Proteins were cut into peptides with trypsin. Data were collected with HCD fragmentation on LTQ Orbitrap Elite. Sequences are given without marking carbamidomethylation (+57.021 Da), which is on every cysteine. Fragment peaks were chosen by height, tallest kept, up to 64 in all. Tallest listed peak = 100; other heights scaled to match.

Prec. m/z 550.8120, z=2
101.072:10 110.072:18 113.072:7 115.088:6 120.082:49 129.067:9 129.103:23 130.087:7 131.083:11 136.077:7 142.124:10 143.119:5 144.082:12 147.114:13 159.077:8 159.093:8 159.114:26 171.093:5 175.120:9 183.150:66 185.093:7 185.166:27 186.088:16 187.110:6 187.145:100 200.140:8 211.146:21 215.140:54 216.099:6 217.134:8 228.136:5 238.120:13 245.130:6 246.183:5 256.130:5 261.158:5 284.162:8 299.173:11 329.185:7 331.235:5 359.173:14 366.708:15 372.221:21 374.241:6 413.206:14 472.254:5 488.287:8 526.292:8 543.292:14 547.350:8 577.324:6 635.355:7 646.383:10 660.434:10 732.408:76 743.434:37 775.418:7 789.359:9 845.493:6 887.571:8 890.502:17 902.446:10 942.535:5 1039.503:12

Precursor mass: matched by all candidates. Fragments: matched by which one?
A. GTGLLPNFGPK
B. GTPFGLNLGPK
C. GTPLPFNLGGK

Chosen: C (GTPLPFNLGGK). Matched b and y ions by option: 5 for A, 5 for B and 11 for C.

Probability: 0.99
What each peak is:
732.41: y7+
120.08: F immonium
129.10: y1-H2O+
366.71: y7++
359.17: internal PFN
147.11: y1+
238.12: b3-H2O+
131.08: a2+
159.08: b2+
488.29: y5+
130.09: y1-NH3+
635.36: y6+
374.24: y4+
845.49: y8+
187.11: y2-NH3+
256.13: b3+
228.14: a3+
261.16: y3+
942.54: y9+
Probable co-eluting peptide: LVGQLVHLMDSPSPR/3 at m/z 550.30, with y1+ 175.12, y5+ 543.29, y7+ 789.36, y8+ 902.45, y9+ 1039.50